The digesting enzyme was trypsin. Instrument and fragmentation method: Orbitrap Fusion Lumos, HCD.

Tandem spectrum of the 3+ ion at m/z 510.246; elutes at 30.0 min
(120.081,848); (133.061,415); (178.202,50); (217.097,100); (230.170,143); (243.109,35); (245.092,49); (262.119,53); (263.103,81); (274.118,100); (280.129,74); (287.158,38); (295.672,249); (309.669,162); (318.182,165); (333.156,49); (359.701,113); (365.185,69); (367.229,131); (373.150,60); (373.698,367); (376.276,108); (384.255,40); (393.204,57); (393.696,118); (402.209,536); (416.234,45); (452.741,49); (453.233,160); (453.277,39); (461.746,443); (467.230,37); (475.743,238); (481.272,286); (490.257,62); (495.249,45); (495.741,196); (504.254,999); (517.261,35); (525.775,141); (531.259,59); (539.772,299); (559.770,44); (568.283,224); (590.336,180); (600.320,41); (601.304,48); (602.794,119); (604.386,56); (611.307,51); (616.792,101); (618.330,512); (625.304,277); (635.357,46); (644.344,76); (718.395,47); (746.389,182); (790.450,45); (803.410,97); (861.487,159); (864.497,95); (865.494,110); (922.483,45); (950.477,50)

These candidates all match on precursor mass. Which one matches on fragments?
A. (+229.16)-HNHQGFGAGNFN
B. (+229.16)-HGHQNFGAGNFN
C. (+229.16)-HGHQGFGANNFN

The answer is A.

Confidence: 99%
Peaks accounted for: 133.061 y1, 280.129 y2, 367.229 b1, 481.272 b2, 618.330 b3, 309.669 b3++, 746.389 b4, 373.698 b4++, 803.410 b5, 402.209 b5++, 950.477 b6, 475.743 b6++, 504.254 b7++, 539.772 b8++, 568.283 b9++, 625.304 b10++, 262.119 y2-H2O, 263.103 y2-NH3, 600.320 b3-H2O, 601.304 b3-NH3, 365.185 b4-NH3++, 393.204 b5-H2O++, 393.696 b5-NH3++, 467.230 b6-NH3++, 495.249 b7-H2O++, 495.741 b7-NH3++, 531.259 b8-NH3++, 559.770 b9-NH3++, 616.792 b10-NH3++, 453.277 a2, 590.336 a3, 718.395 a4, 922.483 a6, 243.109 internal AGN, 333.156 internal QGF, 120.081 imm. F, 230.170 whole tag